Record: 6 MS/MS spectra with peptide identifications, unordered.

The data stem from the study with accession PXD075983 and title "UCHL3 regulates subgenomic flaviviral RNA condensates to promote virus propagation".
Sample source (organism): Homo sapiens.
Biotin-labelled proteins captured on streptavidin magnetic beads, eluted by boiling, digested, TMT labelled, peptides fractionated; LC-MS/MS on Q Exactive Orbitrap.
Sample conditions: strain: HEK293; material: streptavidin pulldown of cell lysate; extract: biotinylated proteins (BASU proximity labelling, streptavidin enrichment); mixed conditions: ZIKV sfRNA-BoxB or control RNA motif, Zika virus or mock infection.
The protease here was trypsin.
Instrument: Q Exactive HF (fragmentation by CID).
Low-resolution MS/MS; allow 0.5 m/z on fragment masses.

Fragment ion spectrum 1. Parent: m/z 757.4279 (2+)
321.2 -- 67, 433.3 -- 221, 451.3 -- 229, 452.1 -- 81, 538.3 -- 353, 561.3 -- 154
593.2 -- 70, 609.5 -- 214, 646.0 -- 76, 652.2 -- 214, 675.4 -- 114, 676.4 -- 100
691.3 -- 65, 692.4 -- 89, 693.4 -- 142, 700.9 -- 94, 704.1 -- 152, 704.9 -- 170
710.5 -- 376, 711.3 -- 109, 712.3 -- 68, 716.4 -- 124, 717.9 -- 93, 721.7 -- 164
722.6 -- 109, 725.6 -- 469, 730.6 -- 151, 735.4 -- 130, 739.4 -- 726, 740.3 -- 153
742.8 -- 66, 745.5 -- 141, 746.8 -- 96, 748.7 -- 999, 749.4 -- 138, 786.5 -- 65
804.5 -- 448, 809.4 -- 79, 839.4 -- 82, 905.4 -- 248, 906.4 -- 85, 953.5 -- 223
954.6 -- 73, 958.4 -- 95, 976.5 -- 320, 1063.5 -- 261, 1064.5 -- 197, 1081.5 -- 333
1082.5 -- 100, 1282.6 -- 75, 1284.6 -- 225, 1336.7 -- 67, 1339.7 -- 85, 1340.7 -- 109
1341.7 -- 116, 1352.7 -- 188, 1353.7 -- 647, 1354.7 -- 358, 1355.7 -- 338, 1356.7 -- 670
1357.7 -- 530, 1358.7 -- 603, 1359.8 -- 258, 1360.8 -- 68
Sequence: [TMTpro]-QQNETASK[TMTpro]
Confidence in the match: very high
Assigned peaks: 451.3 -> y1, 538.3 -> y2, 609.5 -> y3, 710.5 -> y4, 839.4 -> y5, 953.5 -> y6, 1081.5 -> y7, 433.3 -> b1, 561.3 -> b2, 675.4 -> b3, 804.5 -> b4, 905.4 -> b5, 976.5 -> b6, 1063.5 -> b7, 692.4 -> y4-H2O, 693.4 -> y4-NH3, 786.5 -> b4-H2O, 958.4 -> b6-H2O, 748.7 -> precursor-H2O++, 452.1 -> y1 isotope, 711.3 -> y4 isotope, 906.4 -> b5 isotope, 954.6 -> y6 isotope, 1082.5 -> y7 isotope

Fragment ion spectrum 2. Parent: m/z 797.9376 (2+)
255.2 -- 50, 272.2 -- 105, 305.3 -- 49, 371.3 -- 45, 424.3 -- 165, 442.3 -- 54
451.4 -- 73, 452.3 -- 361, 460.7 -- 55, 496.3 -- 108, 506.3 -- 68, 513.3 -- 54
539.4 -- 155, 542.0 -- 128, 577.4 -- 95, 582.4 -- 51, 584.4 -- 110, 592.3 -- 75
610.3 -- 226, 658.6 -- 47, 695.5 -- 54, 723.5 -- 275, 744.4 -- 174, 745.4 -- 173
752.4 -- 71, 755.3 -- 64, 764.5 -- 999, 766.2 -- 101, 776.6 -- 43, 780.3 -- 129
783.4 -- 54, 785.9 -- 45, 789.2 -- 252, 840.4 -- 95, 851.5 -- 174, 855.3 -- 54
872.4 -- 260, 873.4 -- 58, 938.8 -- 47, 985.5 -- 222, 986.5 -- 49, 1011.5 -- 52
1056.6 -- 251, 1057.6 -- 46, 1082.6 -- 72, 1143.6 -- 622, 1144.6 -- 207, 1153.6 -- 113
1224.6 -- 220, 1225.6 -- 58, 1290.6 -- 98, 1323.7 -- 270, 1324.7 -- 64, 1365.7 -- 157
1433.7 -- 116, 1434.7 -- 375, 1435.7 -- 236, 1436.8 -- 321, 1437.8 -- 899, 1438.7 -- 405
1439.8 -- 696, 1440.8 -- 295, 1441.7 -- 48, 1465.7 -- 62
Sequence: [TMTpro]-FSAIQC[Carbamidomethyl]AAAVPR
Confidence in the match: very high
Assigned peaks: 272.2 -> y2, 371.3 -> y3, 442.3 -> y4, 513.3 -> y5, 584.4 -> y6, 744.4 -> y7, 872.4 -> y8, 985.5 -> y9, 1056.6 -> y10, 1143.6 -> y11, 452.3 -> b1, 539.4 -> b2, 610.3 -> b3, 723.5 -> b4, 851.5 -> b5, 1011.5 -> b6, 1082.6 -> b7, 1153.6 -> b8, 1224.6 -> b9, 1323.7 -> b10, 255.2 -> y2-NH3, 496.3 -> y5-NH3, 855.3 -> y8-NH3, 592.3 -> b3-H2O, 424.3 -> a1, 582.4 -> a3, 695.5 -> a4, 789.2 -> precursor-H2O++, 873.4 -> y8 isotope, 986.5 -> y9 isotope, 1057.6 -> y10 isotope, 1144.6 -> y11 isotope, 1225.6 -> b9 isotope, 1324.7 -> b10 isotope

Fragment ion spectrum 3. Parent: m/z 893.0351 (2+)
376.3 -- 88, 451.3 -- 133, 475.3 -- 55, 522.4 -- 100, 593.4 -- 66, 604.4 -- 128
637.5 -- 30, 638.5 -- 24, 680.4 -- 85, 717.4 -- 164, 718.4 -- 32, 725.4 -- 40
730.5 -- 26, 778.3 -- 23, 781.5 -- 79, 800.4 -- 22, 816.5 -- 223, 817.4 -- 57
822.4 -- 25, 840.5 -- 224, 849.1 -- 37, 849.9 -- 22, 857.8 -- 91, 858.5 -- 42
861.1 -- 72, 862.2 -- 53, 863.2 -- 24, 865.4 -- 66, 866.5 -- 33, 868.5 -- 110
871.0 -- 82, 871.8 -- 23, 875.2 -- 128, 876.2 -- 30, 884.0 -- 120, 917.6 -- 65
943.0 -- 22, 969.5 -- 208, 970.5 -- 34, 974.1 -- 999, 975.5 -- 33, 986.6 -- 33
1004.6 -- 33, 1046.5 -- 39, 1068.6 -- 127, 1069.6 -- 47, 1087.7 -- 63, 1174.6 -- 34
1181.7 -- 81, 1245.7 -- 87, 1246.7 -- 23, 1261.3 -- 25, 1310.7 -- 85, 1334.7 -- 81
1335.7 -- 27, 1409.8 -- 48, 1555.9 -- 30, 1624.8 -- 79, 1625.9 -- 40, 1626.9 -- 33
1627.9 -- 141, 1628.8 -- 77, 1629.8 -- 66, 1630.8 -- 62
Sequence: [TMTpro]-AVEIVTSTSAAK[TMTpro]
Confidence in the match: very high
Assigned peaks: 451.3 -> y1, 522.4 -> y2, 593.4 -> y3, 680.4 -> y4, 781.5 -> y5, 868.5 -> y6, 969.5 -> y7, 1068.6 -> y8, 1181.7 -> y9, 1310.7 -> y10, 1409.8 -> y11, 376.3 -> b1, 475.3 -> b2, 604.4 -> b3, 717.4 -> b4, 816.5 -> b5, 917.6 -> b6, 1004.6 -> b7, 1334.7 -> b11, 986.6 -> b7-H2O, 1087.7 -> b8-H2O, 1174.6 -> b9-H2O, 1245.7 -> b10-H2O, 884.0 -> precursor-H2O++, 718.4 -> b4 isotope, 817.4 -> b5 isotope, 970.5 -> y7 isotope, 1069.6 -> y8 isotope, 1335.7 -> b11 isotope

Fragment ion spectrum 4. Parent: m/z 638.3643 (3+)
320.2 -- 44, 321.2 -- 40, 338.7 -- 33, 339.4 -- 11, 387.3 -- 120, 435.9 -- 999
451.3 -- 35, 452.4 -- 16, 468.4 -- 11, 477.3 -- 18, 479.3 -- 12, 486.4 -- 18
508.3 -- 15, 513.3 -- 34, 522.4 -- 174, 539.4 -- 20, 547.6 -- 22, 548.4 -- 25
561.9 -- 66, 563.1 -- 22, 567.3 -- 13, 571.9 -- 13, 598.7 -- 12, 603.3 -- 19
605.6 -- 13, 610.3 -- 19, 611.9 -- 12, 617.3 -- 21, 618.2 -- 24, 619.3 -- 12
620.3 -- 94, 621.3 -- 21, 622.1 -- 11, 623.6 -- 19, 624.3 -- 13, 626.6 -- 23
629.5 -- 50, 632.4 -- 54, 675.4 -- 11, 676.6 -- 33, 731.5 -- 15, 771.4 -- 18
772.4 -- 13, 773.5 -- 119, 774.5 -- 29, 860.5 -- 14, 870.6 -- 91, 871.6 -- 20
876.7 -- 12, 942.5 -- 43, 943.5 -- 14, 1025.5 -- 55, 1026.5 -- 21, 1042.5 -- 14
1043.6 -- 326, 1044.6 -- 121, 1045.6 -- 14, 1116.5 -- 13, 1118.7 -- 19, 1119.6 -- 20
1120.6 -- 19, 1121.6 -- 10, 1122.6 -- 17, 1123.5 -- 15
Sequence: [TMTpro]-YVGFGNTPPPQK[TMTpro]
Confidence in the match: very high
Assigned peaks: 451.3 -> y1, 676.6 -> y3, 338.7 -> y3++, 773.5 -> y4, 387.3 -> y4++, 870.6 -> y5, 435.9 -> y5++, 942.5 -> b6, 1043.6 -> b7, 522.4 -> b7++, 1025.5 -> b7-H2O, 513.3 -> b7-H2O++, 561.9 -> b8-H2O++, 539.4 -> a2, 774.5 -> y4 isotope, 871.6 -> y5 isotope, 943.5 -> b6 isotope, 1044.6 -> b7 isotope

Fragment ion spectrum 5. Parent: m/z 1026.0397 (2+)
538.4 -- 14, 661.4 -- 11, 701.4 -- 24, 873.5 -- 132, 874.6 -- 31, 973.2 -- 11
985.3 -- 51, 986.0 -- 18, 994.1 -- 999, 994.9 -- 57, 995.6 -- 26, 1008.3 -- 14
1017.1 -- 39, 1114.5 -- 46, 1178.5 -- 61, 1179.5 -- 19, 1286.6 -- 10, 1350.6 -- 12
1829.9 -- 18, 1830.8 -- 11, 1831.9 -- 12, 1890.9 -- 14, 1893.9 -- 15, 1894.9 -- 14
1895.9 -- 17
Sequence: [TMTpro]-SIRPDNM[Oxidation]SEYSK[TMTpro]
Confidence in the match: high
Assigned peaks: 538.4 -> y2, 701.4 -> y3, 1178.5 -> y7, 661.4 -> b3, 873.5 -> b5, 1350.6 -> b9, 1017.1 -> precursor-H2O++, 874.6 -> b5 isotope, 1179.5 -> y7 isotope

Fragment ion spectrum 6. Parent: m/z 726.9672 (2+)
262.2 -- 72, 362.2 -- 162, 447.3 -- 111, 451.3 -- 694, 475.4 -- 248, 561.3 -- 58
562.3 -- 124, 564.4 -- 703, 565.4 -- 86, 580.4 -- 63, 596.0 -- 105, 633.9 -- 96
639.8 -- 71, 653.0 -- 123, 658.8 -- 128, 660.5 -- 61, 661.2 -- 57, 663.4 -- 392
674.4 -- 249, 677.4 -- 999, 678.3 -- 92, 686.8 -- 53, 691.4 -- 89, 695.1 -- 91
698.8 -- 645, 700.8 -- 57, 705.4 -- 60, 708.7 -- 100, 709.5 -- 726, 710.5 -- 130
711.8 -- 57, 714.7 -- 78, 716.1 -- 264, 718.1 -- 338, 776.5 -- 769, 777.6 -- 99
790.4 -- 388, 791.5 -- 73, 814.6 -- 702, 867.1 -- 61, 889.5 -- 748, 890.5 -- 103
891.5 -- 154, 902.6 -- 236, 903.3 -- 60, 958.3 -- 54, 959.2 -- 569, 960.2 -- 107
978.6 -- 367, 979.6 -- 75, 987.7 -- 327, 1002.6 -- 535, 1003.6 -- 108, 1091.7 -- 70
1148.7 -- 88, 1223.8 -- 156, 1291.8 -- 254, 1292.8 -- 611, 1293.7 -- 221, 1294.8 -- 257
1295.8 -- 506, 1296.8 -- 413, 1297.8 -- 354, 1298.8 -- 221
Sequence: [TMTpro]-GISDLVLK[TMTpro]
Confidence in the match: very high
Assigned peaks: 451.3 -> y1, 564.4 -> y2, 663.4 -> y3, 776.5 -> y4, 891.5 -> y5, 978.6 -> y6, 1091.7 -> y7, 362.2 -> b1, 475.4 -> b2, 562.3 -> b3, 677.4 -> b4, 790.4 -> b5, 889.5 -> b6, 1002.6 -> b7, 447.3 -> a2, 718.1 -> precursor-H2O++, 565.4 -> y2 isotope, 678.3 -> b4 isotope, 777.6 -> y4 isotope, 791.5 -> b5 isotope, 890.5 -> b6 isotope, 979.6 -> y6 isotope, 1003.6 -> b7 isotope